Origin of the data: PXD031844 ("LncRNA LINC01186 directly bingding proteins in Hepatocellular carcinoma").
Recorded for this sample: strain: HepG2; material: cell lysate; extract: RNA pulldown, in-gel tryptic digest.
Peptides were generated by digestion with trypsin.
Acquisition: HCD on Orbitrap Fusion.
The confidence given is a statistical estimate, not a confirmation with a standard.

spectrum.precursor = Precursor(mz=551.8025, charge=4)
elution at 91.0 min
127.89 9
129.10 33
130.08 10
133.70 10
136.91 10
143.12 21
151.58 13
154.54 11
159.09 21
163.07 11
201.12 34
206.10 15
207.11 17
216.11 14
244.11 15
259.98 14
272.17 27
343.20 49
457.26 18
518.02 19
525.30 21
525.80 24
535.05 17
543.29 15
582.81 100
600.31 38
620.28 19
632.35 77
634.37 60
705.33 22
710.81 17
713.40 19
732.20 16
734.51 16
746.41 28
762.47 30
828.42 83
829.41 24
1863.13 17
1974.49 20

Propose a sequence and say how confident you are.
  GTRLDGLDLVDTWKSFKPR, probability 99%

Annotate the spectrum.
y2 (272.17); y5 (634.37); y6 (762.47); y8++ (525.30); y9++ (582.81); y10++ (632.35); y12++ (746.41); b5 (543.29); b6 (600.31); b7 (713.40); b8 (828.42); W immonium (159.09); y8++ 13C (525.80)

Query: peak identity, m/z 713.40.
The identity of the m/z 713.40 peak is b7: the first 7 residues (GTRLDGL), charge 1+.